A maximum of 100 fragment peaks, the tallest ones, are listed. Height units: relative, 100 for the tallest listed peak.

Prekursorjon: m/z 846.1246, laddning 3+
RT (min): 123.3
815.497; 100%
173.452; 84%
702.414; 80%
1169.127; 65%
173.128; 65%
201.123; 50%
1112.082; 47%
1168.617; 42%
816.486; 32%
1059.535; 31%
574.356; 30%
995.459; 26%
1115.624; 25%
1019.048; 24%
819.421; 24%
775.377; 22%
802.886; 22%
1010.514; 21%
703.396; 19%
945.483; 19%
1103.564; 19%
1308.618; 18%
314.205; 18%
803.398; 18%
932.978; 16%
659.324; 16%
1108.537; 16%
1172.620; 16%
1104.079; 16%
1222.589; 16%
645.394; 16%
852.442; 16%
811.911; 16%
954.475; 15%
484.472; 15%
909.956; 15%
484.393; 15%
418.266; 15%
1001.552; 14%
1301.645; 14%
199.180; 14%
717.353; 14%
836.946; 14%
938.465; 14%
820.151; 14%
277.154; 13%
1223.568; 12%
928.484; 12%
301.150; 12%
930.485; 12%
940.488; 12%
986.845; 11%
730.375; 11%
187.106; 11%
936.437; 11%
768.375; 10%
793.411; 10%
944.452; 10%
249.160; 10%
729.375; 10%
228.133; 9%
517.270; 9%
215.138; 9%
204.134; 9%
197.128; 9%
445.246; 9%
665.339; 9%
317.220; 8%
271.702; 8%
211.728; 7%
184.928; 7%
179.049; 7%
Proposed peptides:
  SIIGEGTEIHGDVINSVIGAGVTIGK [99%]
Theoretical neutral mass: 2535.3544 Da
Mass error: -1.0 ppm
Organism: [Clostridium] asparagiforme
Marked peaks:
y2	204.13
y3	317.22
y4	418.27
y6	574.36
y7	645.39
y8	702.41
y9	815.50
y12	1115.62
y21^2	1019.05
y23^2	1112.08
y24^2	1168.62
b2	201.12
b3	314.21
b13	1308.62
b15^2	768.38
b16^2	811.91
b21^2	1010.51
y2-NH3	187.11
y23-NH3^2	1103.56
b16-H2O^2	802.89
b16-NH3^2	803.40
b17-H2O^2	852.44
a2	173.13
internal TI-H2O	197.13
internal TI	215.14
internal IN	228.13
internal NSV	301.15
y24^2 M+1	1169.13

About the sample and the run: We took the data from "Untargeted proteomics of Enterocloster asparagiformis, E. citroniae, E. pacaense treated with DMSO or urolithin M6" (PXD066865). The sample: material: cell lysate; treatment: vehicle (DMSO); time: 4 h. Proteolytic enzyme: trypsin. The instrument was Orbitrap Fusion.